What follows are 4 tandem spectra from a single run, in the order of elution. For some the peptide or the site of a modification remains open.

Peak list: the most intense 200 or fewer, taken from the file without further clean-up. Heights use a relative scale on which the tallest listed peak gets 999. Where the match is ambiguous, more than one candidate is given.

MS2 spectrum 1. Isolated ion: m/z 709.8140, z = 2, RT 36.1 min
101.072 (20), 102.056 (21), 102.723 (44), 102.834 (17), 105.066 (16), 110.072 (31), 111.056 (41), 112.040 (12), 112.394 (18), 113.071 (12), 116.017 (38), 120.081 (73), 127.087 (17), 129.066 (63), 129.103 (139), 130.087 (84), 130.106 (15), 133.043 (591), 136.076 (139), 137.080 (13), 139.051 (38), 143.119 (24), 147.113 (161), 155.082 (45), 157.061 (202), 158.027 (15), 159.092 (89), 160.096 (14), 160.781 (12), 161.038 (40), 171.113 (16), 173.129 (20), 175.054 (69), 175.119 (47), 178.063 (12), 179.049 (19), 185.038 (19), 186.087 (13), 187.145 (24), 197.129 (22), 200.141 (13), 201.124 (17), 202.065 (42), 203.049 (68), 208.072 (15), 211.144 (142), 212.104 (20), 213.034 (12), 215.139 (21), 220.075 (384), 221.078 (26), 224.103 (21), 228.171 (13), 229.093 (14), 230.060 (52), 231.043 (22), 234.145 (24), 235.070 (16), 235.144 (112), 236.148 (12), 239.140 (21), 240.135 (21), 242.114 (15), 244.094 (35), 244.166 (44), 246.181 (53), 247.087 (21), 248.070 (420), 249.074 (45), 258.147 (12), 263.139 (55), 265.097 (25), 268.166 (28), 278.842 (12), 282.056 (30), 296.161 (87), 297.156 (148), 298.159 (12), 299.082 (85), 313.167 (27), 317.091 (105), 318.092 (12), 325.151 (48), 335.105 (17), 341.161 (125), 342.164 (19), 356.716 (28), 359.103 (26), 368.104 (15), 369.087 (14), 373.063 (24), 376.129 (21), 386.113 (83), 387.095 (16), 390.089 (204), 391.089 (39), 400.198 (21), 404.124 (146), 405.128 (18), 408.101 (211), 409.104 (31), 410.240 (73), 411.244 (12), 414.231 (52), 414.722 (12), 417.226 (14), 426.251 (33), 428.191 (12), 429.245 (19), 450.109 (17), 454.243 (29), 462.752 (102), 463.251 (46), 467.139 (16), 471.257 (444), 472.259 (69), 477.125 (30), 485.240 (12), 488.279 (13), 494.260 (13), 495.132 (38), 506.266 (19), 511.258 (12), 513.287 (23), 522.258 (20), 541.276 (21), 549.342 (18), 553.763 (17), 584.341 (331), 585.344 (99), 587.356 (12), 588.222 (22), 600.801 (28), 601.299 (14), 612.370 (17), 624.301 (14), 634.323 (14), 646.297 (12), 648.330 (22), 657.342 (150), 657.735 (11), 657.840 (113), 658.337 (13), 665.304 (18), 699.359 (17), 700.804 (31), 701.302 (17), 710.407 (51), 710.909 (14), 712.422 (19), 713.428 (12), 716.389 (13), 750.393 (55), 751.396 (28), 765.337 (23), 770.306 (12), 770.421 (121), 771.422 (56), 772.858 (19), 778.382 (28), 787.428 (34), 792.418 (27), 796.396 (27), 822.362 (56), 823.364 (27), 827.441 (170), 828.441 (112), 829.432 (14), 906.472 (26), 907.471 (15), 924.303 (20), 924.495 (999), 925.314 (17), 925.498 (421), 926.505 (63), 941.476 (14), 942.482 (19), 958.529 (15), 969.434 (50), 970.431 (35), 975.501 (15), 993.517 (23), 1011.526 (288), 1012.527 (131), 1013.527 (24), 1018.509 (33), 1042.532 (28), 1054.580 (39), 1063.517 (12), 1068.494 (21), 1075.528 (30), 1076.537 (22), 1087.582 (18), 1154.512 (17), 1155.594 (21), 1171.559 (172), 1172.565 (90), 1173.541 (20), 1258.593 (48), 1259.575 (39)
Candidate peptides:
- C(cam)SC(cam)SPGWIGD(-h2o)GIK	0.85
Elemental formula: C60H91N17O19S2 | Precursor error: +1.1 ppm | Neutral mass: 1417.613 Da | Order taken from the database: D10-I12
Fragment ions: [(127.087, "internal PG-CO"), (129.103, "y1-H2O"), (130.087, "y1-NH3"), (130.106, "y1-H2O isotope"), (133.043, "a1"), (143.119, "internal IG-CO"), (147.113, "y1"), (155.082, "internal PG"), (159.092, "imm. W"), (160.096, "imm. W isotope"), (171.113, "internal IG"), (220.075, "a2"), (221.078, "a2 isotope"), (224.103, "internal SPG-H2O"), (230.060, "b2-H2O"), (242.114, "internal SPG"), (248.070, "b2"), (249.074, "b2 isotope"), (317.091, "internal SC(cam)S-H2O"), (318.092, "internal SC(cam)S-H2O isotope"), (325.151, "internal IGD(-h2o)G"), (335.105, "internal SC(cam)S"), (341.161, "internal PGW"), (342.164, "internal PGW isotope"), (390.089, "b3-H2O"), (391.089, "b3-H2O isotope"), (408.101, "b3"), (409.104, "b3 isotope"), (414.231, "y4"), (428.191, "internal SPGW"), (454.243, "y9-NH3++"), (462.752, "y9++"), (463.251, "y9++ isotope"), (467.139, "a4"), (471.257, "y5"), (472.259, "y5 isotope"), (477.125, "b4-H2O"), (495.132, "b4"), (506.266, "y10++"), (584.341, "y6"), (585.344, "y6 isotope"), (700.804, "prec-H2O++"), (701.302, "prec-H2O++ isotope"), (770.421, "y7"), (771.422, "y7 isotope"), (827.441, "y8"), (828.441, "y8 isotope"), (924.495, "y9"), (925.498, "y9 isotope"), (926.505, "y9 2nd isotope"), (993.517, "y10-H2O"), (1011.526, "y10"), (1012.527, "y10 isotope"), (1013.527, "y10 2nd isotope"), (1171.559, "y11"), (1172.565, "y11 isotope"), (1258.593, "y12")]

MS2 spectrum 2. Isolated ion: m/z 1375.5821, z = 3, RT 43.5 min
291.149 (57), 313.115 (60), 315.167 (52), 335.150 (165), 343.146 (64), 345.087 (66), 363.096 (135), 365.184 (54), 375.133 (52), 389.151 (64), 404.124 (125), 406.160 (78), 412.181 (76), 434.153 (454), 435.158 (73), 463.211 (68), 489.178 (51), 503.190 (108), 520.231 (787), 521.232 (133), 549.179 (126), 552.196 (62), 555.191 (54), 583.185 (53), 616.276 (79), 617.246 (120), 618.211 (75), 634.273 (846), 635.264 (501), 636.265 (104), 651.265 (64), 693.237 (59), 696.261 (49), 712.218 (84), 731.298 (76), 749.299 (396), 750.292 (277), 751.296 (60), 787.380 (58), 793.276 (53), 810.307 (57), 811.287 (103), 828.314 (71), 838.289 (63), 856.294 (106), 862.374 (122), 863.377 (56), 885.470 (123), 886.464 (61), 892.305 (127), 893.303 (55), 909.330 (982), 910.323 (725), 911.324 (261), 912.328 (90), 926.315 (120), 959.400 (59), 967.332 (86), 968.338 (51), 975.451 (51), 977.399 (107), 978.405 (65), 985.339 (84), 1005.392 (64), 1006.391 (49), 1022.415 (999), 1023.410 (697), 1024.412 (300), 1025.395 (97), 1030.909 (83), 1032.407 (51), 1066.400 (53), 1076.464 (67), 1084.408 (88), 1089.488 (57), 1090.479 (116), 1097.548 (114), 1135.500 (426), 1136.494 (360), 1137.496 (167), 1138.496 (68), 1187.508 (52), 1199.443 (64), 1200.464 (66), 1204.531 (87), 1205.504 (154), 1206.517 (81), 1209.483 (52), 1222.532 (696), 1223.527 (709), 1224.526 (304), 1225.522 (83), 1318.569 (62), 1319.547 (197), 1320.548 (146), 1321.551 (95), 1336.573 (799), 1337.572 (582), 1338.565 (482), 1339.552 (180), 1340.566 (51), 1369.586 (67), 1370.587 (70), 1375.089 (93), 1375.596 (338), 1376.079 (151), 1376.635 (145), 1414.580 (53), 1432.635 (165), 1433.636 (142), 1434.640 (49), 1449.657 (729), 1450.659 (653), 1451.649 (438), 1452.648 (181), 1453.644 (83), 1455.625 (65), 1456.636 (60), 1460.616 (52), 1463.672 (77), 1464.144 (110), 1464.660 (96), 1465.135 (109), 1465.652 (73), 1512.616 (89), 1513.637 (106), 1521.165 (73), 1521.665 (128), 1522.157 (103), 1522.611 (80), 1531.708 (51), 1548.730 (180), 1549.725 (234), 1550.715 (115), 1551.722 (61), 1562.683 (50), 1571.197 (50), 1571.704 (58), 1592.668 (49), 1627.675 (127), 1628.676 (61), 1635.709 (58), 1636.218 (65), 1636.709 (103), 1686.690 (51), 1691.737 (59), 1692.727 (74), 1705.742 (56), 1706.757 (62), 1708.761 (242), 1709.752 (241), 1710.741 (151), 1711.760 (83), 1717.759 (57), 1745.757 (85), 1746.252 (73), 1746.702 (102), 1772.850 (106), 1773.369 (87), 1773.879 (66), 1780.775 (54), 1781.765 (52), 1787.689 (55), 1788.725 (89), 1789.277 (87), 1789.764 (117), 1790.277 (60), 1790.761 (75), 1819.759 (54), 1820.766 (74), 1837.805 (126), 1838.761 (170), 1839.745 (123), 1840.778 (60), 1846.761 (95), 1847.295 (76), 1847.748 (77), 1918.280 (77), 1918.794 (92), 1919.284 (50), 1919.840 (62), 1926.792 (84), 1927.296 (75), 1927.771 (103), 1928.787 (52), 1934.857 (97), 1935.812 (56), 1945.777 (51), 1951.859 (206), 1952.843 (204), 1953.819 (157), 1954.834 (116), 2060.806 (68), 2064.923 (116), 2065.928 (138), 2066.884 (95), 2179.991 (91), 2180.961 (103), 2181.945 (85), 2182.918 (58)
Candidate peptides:
- C(cam)IC(cam)N(deam)SGYEVDSTGKNC(cam)VDINEC(cam)VLNSLLC(cam)DNGQC(cam)R	0.95
Elemental formula: C162H262N50O64S6 | Precursor error: +3.3 ppm | Neutral mass: 4123.724 Da | Order taken from the database: C1-C3, S5-G6, S11-N15, C16-V17, C34-R35
Fragment ions: [(315.167, "internal LNS"), (335.150, "y2"), (345.087, "internal C(cam)N(deam)S-H2O"), (363.096, "internal C(cam)N(deam)S"), (375.133, "internal C(cam)VD"), (389.151, "internal IC(cam)N(deam)"), (404.124, "internal NEC(cam)"), (406.160, "a3"), (434.153, "b3"), (435.158, "b3 isotope"), (463.211, "y3"), (489.178, "internal NC(cam)VD"), (503.190, "internal NEC(cam)V"), (520.231, "y4"), (521.232, "y4 isotope"), (549.179, "b4"), (617.246, "y5-NH3"), (634.273, "y5"), (693.237, "b6"), (731.298, "y6-H2O"), (749.299, "y6"), (838.289, "b7-H2O"), (856.294, "b7"), (892.305, "y7-NH3"), (893.303, "y7-NH3 isotope"), (909.330, "y7"), (967.332, "b8-H2O"), (968.338, "b8-H2O isotope"), (985.339, "b8"), (1005.392, "y8-NH3"), (1006.391, "y8-NH3 isotope"), (1022.415, "y8"), (1023.410, "y8 isotope"), (1024.412, "y8 2nd isotope"), (1030.909, "b18++"), (1066.400, "b9-H2O"), (1084.408, "b9"), (1090.479, "y18++"), (1135.500, "y9"), (1136.494, "y9 isotope"), (1137.496, "y9 2nd isotope"), (1138.496, "y9 3rd isotope"), (1199.443, "b10"), (1200.464, "b21-NH3++"), (1204.531, "y10-H2O"), (1205.504, "y10-NH3"), (1206.517, "y10-NH3 isotope"), (1222.532, "y10"), (1223.527, "y10 isotope"), (1224.526, "y10 2nd isotope"), (1225.522, "y10 3rd isotope"), (1318.569, "y11-H2O"), (1319.547, "y11-NH3"), (1320.548, "y11-NH3 isotope"), (1321.551, "y11-NH3 2nd isotope"), (1336.573, "y11"), (1337.572, "y11 isotope"), (1338.565, "y11 2nd isotope"), (1432.635, "y12-NH3"), (1433.636, "y12-NH3 isotope"), (1434.640, "y12-NH3 2nd isotope"), (1449.657, "y12"), (1450.659, "y12 isotope"), (1521.165, "y26++"), (1521.665, "y26++ isotope"), (1522.157, "y26++ 2nd isotope"), (1531.708, "y13-NH3"), (1548.730, "y13"), (1549.725, "y13 isotope"), (1686.690, "b15"), (1691.737, "y14-NH3"), (1692.727, "y14-NH3 isotope"), (1708.761, "y14"), (1709.752, "y14 isotope"), (1710.741, "y14 2nd isotope"), (1820.766, "y15-NH3"), (1837.805, "y15"), (1927.771, "b17-H2O"), (1928.787, "b17-H2O isotope"), (1945.777, "b17"), (1951.859, "y16"), (2060.806, "b18"), (2064.923, "y17"), (2065.928, "y17 isotope")]

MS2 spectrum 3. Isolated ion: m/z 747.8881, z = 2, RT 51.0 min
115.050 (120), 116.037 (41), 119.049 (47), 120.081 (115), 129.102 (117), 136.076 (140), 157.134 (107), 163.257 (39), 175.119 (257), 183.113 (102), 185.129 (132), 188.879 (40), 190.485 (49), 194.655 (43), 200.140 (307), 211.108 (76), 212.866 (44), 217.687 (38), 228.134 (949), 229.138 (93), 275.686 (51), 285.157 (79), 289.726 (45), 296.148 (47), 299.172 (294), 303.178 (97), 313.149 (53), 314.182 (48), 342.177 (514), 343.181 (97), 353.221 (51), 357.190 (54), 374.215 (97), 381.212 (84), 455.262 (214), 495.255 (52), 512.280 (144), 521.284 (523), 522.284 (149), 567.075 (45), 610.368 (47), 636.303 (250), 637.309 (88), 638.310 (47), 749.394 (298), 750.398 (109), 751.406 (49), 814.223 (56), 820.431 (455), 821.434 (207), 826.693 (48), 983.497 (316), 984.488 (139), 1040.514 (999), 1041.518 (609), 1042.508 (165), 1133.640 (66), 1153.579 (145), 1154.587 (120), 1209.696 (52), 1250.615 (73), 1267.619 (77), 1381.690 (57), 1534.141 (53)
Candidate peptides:
- (carb)-ALNLGYALDFAQR	0.90
Elemental formula: C67H103N19O20 | Precursor error: -0.7 ppm | Neutral mass: 1493.762 Da | Order taken from the database: A7-L8
Fragment ions: [(115.050, "b1"), (120.081, "imm. F"), (136.076, "imm. Y"), (157.134, "internal AL-CO"), (175.119, "y1"), (185.129, "internal AL"), (200.140, "a2"), (228.134, "b2"), (229.138, "b2 isotope"), (285.157, "internal NLG"), (303.178, "y2"), (314.182, "a3"), (342.177, "b3"), (343.181, "b3 isotope"), (357.190, "y3-NH3"), (374.215, "y3"), (455.262, "b4"), (495.255, "b5-NH3"), (512.280, "b5"), (521.284, "y4"), (522.284, "y4 isotope"), (636.303, "y5"), (637.309, "y5 isotope"), (638.310, "y5 2nd isotope"), (820.431, "y7"), (821.434, "y7 isotope"), (983.497, "y8"), (1040.514, "y9"), (1041.518, "y9 isotope"), (1250.615, "y11-NH3")]

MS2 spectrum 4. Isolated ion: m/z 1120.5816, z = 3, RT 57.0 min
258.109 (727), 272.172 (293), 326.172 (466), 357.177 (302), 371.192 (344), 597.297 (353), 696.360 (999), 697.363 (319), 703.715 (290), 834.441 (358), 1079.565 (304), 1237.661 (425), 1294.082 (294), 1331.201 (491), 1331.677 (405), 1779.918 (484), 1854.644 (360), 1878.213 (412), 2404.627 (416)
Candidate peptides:
- VEQELTPEVLQEWLDELADTLLVVH(cam)MPR	0.35
Neutral mass: 3358.723 Da
Fragment ions: [(272.172, "y2"), (326.172, "internal PEV"), (357.177, "b3"), (371.192, "internal QEL"), (597.297, "y4"), (696.360, "y5"), (697.363, "y5 isotope"), (1237.661, "y10")]

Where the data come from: Sample from Sus scrofa domesticus. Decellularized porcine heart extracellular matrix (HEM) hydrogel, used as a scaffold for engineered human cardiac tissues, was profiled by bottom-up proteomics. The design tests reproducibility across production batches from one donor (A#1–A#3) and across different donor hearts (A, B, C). Porcine hearts decellularized and processed to ECM hydrogel; bottom-up proteomics digestion; LC-MS/MS on Q Exactive HF. Conditions of this sample: material: decellularized heart extracellular matrix hydrogel. Enzyme used for proteolysis: trypsin. Measured on Q Exactive HF (HCD).